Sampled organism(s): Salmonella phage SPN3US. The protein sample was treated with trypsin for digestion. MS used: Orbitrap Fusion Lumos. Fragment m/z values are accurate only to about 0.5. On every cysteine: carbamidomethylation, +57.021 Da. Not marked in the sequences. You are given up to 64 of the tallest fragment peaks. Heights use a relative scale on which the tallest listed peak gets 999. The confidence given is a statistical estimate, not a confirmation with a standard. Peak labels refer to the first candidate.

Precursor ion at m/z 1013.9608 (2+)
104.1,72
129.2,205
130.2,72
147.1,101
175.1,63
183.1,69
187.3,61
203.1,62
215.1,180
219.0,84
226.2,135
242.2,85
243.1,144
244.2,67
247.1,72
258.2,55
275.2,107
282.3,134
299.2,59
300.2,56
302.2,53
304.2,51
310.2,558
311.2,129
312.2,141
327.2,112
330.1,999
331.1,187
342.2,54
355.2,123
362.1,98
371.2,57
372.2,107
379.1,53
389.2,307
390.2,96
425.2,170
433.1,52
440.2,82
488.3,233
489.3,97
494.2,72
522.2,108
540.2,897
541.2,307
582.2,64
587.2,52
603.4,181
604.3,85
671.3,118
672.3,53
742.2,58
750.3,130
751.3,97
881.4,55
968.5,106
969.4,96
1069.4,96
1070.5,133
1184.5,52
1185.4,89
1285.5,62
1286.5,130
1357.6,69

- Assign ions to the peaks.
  {"y_1 +K": 147.1, "y_2 +K": 275.2, "y_3 +N": 389.2, "y_4 +V": 488.3, "y_5 +D": 603.4, "y_6 +F": 750.3, "y_7 +M": 881.4, "y_8 +S": 968.5, "y_9 +T": 1069.4, "y_10 +D": 1184.5, "y_11 +T": 1285.5, "b_3 +[Gln->pyro-Glu]-QVV": 310.2, "b_4 +D": 425.2, "b_5 +D": 540.2, "b_6 +M": 671.3, "b_7 +A": 742.2, "y_2-NH3": 258.2, "y_3-H2O": 371.2, "y_3-NH3": 372.2, "b_5-H2O": 522.2, "a_2": 183.1, "a_3": 282.3, "immonium M": 104.1, "y_3 isotope": 390.2, "y_4 isotope": 489.3, "b_5 isotope": 541.2, "y_5 isotope": 604.3, "b_6 isotope": 672.3}

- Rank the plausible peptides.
  [Gln->pyro-Glu]-QVVDDMATDTSMFDVNKK - very strong

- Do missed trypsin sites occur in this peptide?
  1, located after K17.

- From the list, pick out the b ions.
  b3, b4, b5, b6 and b7.

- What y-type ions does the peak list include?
  y1, y2, y3, y4, y5, y6, y7, y8, y9, y10 and y11.